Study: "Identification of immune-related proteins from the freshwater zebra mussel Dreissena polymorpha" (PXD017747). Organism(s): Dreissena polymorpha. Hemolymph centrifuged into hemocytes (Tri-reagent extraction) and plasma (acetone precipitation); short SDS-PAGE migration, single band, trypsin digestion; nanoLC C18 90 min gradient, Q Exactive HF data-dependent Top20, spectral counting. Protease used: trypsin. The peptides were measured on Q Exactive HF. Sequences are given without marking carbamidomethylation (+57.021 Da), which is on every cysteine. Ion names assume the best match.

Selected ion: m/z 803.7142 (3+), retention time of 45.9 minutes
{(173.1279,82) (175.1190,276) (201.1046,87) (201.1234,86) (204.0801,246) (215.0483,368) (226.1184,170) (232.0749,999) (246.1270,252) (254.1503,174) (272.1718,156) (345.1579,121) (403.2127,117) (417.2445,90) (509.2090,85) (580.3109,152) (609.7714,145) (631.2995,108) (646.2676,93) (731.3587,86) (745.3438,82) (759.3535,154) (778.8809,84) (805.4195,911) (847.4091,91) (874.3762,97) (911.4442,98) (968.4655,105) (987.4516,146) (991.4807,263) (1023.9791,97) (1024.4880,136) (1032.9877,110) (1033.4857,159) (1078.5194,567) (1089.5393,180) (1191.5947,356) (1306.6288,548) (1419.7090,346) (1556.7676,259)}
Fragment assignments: 175.1190 [y1] | 417.2445 [y3] | 580.3109 [y4] | 805.4195 [y6] | 403.2127 [y6++] | 991.4807 [y8] | 1078.5194 [y9] | 1191.5947 [y10] | 1306.6288 [y11] | 1419.7090 [y12] | 1556.7676 [y13] | 778.8809 [y13++] | 847.4091 [y14++] | 911.4442 [y16++] | 968.4655 [y17++] | 1032.9877 [y18++] | 1089.5393 [y19++] | 232.0749 [b2] | 345.1579 [b3] | 609.7714 [b11++] | 1023.9791 [y18-H2O++] | 204.0801 [a2] | 173.1279 [int. IS-CO] | 201.1234 [int. IS] | 226.1184 [int. PQ] | 1024.4880 [y18-H2O++ isotope] | 1033.4857 [y18++ isotope]
Call: ACIENGAHHIDISGEPQYLER, near certain
Chemical formula: C102H157N31O35S; Monoisotopic mass: 2408.1179 Da; Error: +1.2 ppm; Cleavages seen: 15 of 20; From protein: Saccharopine dehydrogenase NADP binding domain-containing protein (DPMN_088343, A0A9D4KTX7); Protein positions: 105-125; Taxon: Dreissena polymorpha; Precursor neutral mass: 2408.121 Da; Residues whose order the peaks leave open: A1-C2, G6-A7, G14-E15, P16-Q17, L19-E20